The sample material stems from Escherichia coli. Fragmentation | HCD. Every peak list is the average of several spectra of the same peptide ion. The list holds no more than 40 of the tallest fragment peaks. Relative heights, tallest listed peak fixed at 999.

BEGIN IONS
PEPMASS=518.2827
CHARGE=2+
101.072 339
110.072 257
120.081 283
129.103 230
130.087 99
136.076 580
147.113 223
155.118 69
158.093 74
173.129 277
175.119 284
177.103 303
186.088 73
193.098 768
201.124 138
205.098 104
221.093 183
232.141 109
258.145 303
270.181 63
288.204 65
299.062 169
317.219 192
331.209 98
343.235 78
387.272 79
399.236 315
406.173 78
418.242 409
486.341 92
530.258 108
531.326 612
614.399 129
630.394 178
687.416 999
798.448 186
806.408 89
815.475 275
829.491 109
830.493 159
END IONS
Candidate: GYQGVLSVGR (almost certain, 99%)
Molecular formula: C45H74N14O14 | Calculated monoisotopic mass: 1034.5509 Da | Share of listed intensity explained: 66% | Backbone bonds with an ion: 8 of 9 | From protein: DNA topoisomerase 3 (topB, P14294) | Organism: Escherichia coli
Peak identities:
| m/z | ion |
|---|---|
| 175.119 | y1 +R |
| 232.141 | y2 +G |
| 331.209 | y3 +V |
| 418.242 | y4 +S |
| 531.326 | y5 +L |
| 630.394 | y6 +V |
| 687.416 | y7 +G |
| 815.475 | y8 +Q |
| 221.093 | b2 +GY |
| 406.173 | b4 +QG |
| 158.093 | y1-NH3 |
| 798.448 | y8-NH3 |
| 399.236 | y8-H2O^2 |
| 193.098 | a2 |
| 173.129 | internal LS-CO |
| 186.088 | internal QG |
| 201.124 | internal LS |
| 270.181 | internal GVL |
| 101.072 | Q immonium |
| 136.076 | Y immonium |